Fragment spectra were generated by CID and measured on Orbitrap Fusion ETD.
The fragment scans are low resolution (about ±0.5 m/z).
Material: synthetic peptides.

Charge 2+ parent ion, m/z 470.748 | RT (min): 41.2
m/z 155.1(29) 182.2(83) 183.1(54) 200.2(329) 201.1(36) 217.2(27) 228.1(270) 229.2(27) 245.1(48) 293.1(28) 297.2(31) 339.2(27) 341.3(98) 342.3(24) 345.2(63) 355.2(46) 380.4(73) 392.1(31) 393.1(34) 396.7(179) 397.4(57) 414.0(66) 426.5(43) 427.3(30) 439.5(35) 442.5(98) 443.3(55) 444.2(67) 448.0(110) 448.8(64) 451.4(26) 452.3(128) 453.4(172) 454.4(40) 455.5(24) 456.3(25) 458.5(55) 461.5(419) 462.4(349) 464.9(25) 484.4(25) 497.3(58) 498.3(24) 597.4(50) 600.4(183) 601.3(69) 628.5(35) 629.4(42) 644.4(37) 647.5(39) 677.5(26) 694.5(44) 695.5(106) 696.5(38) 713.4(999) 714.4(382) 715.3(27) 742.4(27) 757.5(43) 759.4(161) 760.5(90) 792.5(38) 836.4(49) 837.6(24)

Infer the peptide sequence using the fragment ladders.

The precursor is at m/z 470.748, its charge is 2+, and its neutral mass is 939.481 Da.

y ions, from the C-terminus, starting at water plus a proton (19.018):
y1 182.2: +163.2 = Y
y2 297.2: +115.0 = D
y3 444.2: +147.0 = F
y4 600.4: +156.2 = R
y5 713.4: +113.0 = L/I
Taking the last y ion from MH+ leaves 227.1 = tentatively A + R, or K/Q + V, or L/I + N, order unknown

The b-ion series, read from the N-terminus, with a start of 1.007 (one proton):
b2 228.1: +227.1 = tentatively A + R, or K/Q + V, or L/I + N, order unknown
b3 341.3: +113.2 = L/I
b4 497.3: +156.0 = R
b5 644.4: +147.1 = F
b6 759.4: +115.0 = D
Between the last b ion and the whole peptide (MH+ - H2O): 163.1 = Y

Sequence with mass gaps: (227.1 Da)LRFDY. Any L could be I.

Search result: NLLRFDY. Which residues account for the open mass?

- NL: calculated 227.127, observed 227.1
Total: 939.481 Da calculated, 939.481 Da from the precursor.

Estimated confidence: near certain, 99%
Matched peaks: 182.2 = y1; 200.2 = a2; 228.1 = b2; 297.2 = y2; 341.3 = b3; 444.2 = y3; 461.5 = prec-H2O^2; 497.3 = b4; 498.3 = b4+i; 600.4 = y4; 601.3 = y4+i; 644.4 = b5; 695.5 = y5-H2O; 696.5 = y5-H2O+i; 713.4 = y5; 714.4 = y5+i; 742.4 = b6-NH3; 759.4 = b6; 760.5 = b6+i